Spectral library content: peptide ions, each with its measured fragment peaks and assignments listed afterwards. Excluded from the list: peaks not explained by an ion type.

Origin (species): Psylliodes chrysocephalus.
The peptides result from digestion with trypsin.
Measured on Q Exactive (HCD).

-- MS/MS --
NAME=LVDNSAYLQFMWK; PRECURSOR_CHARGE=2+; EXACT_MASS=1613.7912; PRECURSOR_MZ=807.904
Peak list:
[120.081, 139] imm(F)
[129.102, 90] y1-H2O
[130.086, 77] y1-NH3
[136.076, 194] imm(Y)
[147.113, 130] y1
[159.091, 205] imm(W)
[185.165, 1000] a2
[202.082, 79] int(NS)
[213.160, 331] b2
[230.077, 94] int(DN)
[317.109, 83] int(DNS)
[328.188, 128] b3
[333.192, 284] y2
[388.147, 62] int(DNSA)
[464.232, 181] y3
[611.301, 242] y4
[722.336, 67] y5-NH3
[739.361, 181] y5
[852.446, 253] y6
[1015.507, 314] y7
[1086.546, 219] y8
[1173.578, 141] y9
[1287.614, 95] y10
[1385.626, 105] y11-NH3
[1402.645, 358] y11
Certainty: secure

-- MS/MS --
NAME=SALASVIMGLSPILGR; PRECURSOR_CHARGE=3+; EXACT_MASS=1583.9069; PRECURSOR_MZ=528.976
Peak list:
[131.082, 252] a2
[159.076, 213] b2
[175.119, 140] y1
[183.149, 108] int(PI-CO)
[185.129, 65] int(AL)
[187.108, 60] int(SV)
[211.144, 59] int(PI)
[232.140, 78] y2
[240.134, 106] int(ASV-H2O)
[258.144, 108] int(ASV)
[272.160, 232] b3
[278.184, 412] y5^2
[300.193, 63] int(SVI)
[302.154, 73] int(IMG)
[321.699, 126] y6^2
[343.195, 80] b4
[345.225, 226] y3
[371.228, 71] int(LASV)
[412.216, 75] b5-H2O
[458.309, 158] y4
[511.287, 200] b6-H2O
[555.361, 1000] y5
[755.480, 88] y7
[812.502, 514] y8
Certainty: secure